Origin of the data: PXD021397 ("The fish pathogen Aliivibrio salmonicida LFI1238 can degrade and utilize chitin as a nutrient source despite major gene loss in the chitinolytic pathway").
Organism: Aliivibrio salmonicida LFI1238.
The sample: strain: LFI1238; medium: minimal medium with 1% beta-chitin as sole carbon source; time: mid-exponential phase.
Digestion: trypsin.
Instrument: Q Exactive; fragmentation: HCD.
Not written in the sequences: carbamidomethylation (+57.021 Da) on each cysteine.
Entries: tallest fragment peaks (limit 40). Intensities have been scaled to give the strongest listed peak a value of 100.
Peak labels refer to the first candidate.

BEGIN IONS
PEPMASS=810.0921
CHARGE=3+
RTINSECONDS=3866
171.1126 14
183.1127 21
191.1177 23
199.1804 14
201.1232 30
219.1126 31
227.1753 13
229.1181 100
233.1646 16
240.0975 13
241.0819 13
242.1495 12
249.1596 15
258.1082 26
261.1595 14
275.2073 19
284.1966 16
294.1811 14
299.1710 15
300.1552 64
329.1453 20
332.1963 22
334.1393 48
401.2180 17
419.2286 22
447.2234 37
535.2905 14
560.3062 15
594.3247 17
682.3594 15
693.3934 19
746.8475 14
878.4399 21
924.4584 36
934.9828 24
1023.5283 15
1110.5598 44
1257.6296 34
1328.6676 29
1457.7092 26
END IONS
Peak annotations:
275.2073  y2
535.2905  y4
682.3594  y5
924.4584  y7
1023.5283  y8
1110.5598  y9
1257.6296  y10
1328.6676  y11
1457.7092  y12
878.4399  y15(2+)
934.9828  y16(2+)
229.1181  b2
300.1552  b3
447.2234  b4
560.3062  b5
201.1232  a2
419.2286  a4
171.1126  internal LG
191.1177  internal AF-CO
199.1804  internal LL-CO
219.1126  internal AF
227.1753  internal LL
233.1646  internal FL-CO
240.0975  internal QE-H2O
242.1495  internal LQ
258.1082  internal QE
261.1595  internal FL
284.1966  internal LLG
299.1710  internal GLQ
329.1453  internal QEA
332.1963  internal AFL
334.1393  internal DAF
Sequence: LDAFLLGLQEAFSVNQFMEKK - very high
Chemical formula: C112H174N26O32S; Calculated mass: 2427.2508 Da; Error: +1.5 ppm; Matched intensity: 87%; Bond coverage: 14 of 20; Protein match: Exported protein (VSAL_p840_19, B6ESZ0); Residues: 71-91; Protein's organism: Aliivibrio salmonicida; Observed mass: 2427.254 Da; Residues whose order the peaks leave open: L1-D2, G7-Q9, N15-Q16, M18-E19